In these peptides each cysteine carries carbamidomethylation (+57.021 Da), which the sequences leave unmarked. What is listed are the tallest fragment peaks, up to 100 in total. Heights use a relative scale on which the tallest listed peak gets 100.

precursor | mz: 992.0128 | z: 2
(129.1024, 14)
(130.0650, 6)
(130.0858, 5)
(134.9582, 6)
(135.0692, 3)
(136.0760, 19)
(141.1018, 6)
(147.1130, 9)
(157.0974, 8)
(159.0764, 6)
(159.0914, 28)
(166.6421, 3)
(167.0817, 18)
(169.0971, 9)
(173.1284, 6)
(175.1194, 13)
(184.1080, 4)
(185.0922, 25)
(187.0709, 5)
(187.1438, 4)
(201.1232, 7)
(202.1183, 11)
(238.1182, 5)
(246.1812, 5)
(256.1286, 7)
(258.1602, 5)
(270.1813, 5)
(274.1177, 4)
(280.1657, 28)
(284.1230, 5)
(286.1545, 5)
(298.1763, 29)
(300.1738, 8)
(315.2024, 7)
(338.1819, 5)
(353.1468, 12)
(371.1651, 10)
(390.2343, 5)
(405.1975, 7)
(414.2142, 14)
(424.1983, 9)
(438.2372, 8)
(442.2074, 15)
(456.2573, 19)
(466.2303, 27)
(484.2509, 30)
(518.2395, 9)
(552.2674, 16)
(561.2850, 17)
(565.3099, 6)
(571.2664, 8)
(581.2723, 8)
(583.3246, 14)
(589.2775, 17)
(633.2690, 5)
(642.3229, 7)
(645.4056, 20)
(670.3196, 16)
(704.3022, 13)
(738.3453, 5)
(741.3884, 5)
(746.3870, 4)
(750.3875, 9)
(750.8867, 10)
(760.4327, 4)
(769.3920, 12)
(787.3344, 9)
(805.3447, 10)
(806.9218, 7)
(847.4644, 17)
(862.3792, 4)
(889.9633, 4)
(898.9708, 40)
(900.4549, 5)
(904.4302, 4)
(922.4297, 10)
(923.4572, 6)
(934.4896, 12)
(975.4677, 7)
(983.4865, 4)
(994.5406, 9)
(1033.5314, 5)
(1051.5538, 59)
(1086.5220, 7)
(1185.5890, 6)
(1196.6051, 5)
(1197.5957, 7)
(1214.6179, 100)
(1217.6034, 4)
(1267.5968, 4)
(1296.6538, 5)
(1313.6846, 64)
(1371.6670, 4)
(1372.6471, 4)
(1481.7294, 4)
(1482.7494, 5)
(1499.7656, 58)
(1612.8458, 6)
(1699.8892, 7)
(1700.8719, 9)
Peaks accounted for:
y1: 147.11
y2: 246.18
y4: 390.23
y6: 645.41
y7: 760.43
y8: 847.46
y9: 994.54
y10: 1051.55
y11: 1214.62
y12: 1313.68
y13: 1499.77
y13^2+: 750.39
y14: 1612.85
y14^2+: 806.92
y15: 1699.89
y16^2+: 898.97
y17^2+: 934.49
b2: 187.07
b3: 284.12
b6: 670.32
b7: 769.39
y1-H2O: 129.10
y1-NH3: 130.09
y3-H2O: 315.20
y11-H2O: 1196.61
y11-NH3: 1197.60
y12-NH3: 1296.65
y13-NH3: 1482.75
y13-H2O^2+: 741.39
y16-H2O^2+: 889.96
b4-H2O: 353.15
b5-H2O: 466.23
a2: 159.08
a3: 256.13
a6: 642.32
prec-NH3^2+: 983.49
internal AP-CO: 141.10
internal VG: 157.10
internal PS-H2O: 167.08
internal AP: 169.10
internal SL-CO: 173.13
internal PS: 185.09
internal SL: 201.12
internal WV-CO: 258.16
internal PSL-H2O: 280.17
internal WV: 286.15
internal PSL: 298.18
internal PSLWV: 583.32
internal PSLWVY: 746.39
imm(Y): 136.08
imm(W): 159.09
y13^2+ M+1: 750.89
ID: DAPSLWVYGFSDRVGSVK
Certainty: 99%
Other candidates: none
Formula: C91H135N23O27 | Monoisotopic mass: 1981.9898 Da | Precursor error: +10.7 ppm | Matched intensity: 67% | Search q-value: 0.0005 | Protein: Beta-crystallin B1 (CRYBB1, P53674) | Termini: one end was not made by the enzyme

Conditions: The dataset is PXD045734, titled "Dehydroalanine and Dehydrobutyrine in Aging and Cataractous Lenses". The biological material was derived from Homo sapiens. Lens regions homogenized and split into water-soluble, urea-soluble and urea-insoluble fractions; reduced, alkylated, trypsin-digested, STAGE-tip cleaned; nanoLC C18 90-min gradient, Q Exactive Plus, data-dependent HCD MS/MS. Sample conditions: material: lens fiber cells; extract: urea-insoluble fraction; lens region: inner nucleus. Protein cleavage by trypsin. Fragmentation used: HCD.